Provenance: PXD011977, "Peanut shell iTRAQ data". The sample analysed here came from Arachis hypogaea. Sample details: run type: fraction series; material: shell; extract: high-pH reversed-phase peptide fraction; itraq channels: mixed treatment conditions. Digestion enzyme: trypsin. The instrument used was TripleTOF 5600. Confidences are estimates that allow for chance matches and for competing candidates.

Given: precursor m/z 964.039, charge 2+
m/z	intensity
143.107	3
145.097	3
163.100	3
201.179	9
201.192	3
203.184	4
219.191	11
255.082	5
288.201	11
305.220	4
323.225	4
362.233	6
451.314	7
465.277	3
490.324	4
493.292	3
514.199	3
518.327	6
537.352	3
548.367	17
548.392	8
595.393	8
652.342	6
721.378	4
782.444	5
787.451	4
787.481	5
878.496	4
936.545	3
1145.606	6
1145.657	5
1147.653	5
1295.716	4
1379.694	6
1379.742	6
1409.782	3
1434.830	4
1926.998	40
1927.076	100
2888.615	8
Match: [+304.2054]-GGVYTPGIVFGATDLR 90%
Theoretical neutral mass: 1926.0518 Da | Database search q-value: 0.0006 | From protein: Saccharopine dehydrogenase NADP binding domain-containing protein (Ahy_B10g105625, A0A444X8U6) | Position in protein: 423-438 | Observed mass: 1926.063 Da
Identified fragments: 288.20 y2 | 362.23 b1 | 518.33 b3 | 782.44 b5 | 490.32 a3 | 1295.72 b10